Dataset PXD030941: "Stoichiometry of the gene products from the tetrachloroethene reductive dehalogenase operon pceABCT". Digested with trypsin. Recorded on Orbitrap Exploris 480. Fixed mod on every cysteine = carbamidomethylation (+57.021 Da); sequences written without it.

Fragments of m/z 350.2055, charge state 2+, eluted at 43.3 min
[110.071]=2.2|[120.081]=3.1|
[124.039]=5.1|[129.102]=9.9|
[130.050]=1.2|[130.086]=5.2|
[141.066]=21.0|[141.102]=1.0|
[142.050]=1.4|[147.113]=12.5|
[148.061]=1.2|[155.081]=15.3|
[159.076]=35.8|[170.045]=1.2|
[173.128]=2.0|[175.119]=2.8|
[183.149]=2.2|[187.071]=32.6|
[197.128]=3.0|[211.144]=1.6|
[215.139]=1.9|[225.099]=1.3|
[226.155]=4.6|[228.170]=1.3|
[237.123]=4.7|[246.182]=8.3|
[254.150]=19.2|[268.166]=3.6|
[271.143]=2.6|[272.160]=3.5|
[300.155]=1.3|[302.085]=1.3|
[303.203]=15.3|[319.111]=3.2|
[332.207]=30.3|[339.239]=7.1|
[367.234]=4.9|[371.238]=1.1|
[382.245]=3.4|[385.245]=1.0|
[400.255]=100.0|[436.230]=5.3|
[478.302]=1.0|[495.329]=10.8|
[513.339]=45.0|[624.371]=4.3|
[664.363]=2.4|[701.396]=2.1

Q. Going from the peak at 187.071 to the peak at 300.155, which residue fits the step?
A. Gap: 113.084 | Match: leucine or isoleucine (L/I) | Residue mass: 113.084

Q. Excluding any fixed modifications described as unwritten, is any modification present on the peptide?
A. The answer is no.

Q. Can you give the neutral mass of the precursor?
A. 698.396 Da, from (m/z − 1.00728) × 2.

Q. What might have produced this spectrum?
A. GELPGVK (0.98)

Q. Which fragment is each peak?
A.
y1-18: 129.102
y1-17: 130.086
y1: 147.113
internal PG: 155.081
a2: 159.076
internal LP-28: 183.149
b2: 187.071
internal LP: 211.144
y2-18: 228.170
y2: 246.182
internal PGV: 254.150
internal LPG: 268.166
a3: 272.160
b3: 300.155
y3: 303.203
internal LPGV: 367.234
y4-18: 382.245
y4: 400.255
y5: 513.339
y6-18: 624.371

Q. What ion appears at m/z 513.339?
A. m/z 513.339 is identified as y5, representing the last 5 residues (LPGVK), charge 1+.

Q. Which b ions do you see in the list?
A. b2 and b3.